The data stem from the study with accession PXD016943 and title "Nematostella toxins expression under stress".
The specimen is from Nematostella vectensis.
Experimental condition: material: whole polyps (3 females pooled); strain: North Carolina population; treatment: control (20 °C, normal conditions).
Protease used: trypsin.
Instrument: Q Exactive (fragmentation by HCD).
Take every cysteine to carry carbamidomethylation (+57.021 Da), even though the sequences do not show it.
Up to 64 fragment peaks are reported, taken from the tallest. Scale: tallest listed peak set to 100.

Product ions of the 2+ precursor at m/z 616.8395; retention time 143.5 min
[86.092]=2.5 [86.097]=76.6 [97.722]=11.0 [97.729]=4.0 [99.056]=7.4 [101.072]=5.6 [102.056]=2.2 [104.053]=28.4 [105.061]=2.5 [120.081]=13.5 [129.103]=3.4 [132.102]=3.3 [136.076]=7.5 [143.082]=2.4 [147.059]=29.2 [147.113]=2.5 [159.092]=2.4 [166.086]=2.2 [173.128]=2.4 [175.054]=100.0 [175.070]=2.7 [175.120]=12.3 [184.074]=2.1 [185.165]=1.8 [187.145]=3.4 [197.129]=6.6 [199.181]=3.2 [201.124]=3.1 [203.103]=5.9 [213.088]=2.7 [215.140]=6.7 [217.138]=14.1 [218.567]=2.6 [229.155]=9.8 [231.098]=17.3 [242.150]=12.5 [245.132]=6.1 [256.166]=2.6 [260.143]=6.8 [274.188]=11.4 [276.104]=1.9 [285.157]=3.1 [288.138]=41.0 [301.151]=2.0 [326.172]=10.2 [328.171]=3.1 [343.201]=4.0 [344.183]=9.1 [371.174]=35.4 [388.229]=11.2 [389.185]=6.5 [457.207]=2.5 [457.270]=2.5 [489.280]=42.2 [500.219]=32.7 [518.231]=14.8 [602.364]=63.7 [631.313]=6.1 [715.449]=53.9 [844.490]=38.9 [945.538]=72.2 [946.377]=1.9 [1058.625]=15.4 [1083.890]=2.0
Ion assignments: {"y1 +R": 175.12, "y2 +V": 274.19, "y3 +N": 388.23, "y4 +T": 489.28, "y5 +I": 602.36, "y6 +I": 715.45, "y7 +E": 844.49, "y8 +T": 945.54, "y9 +I": 1058.63, "b1 +(+43.01)-M": 175.05, "b2 +I": 288.14, "b3 +T": 389.19, "b4 +E": 518.23, "b5 +I": 631.31, "b3-H2O": 371.17, "b4-H2O": 500.22, "a1": 147.06, "a2": 260.14, "internal IT-CO": 187.15, "internal IT-H2O": 197.13, "internal TE-CO": 203.10, "internal TE-H2O": 213.09, "internal IT": 215.14, "internal TE": 231.10, "internal ITE-H2O": 326.17, "internal ITE": 344.18, "internal ITEI": 457.27, "L/I immonium": 86.10, "E immonium": 102.06, "M immonium": 104.05}
Candidates:
1. (+43.01)-MITEIITNVR, highly likely, 90%
Modifications: carbamylation on the N-terminus; Molecular formula: C52H93N15O17S; Calculated monoisotopic mass: 1231.6595 Da; Precursor mass error: +4.0 ppm; Intensity explained: 83%; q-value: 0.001; Protein match: Vitellogenin (NEMVEDRAFT_v1g205229, A7S177); Protein's organism: Nematostella vectensis; Stretches of unproven order: none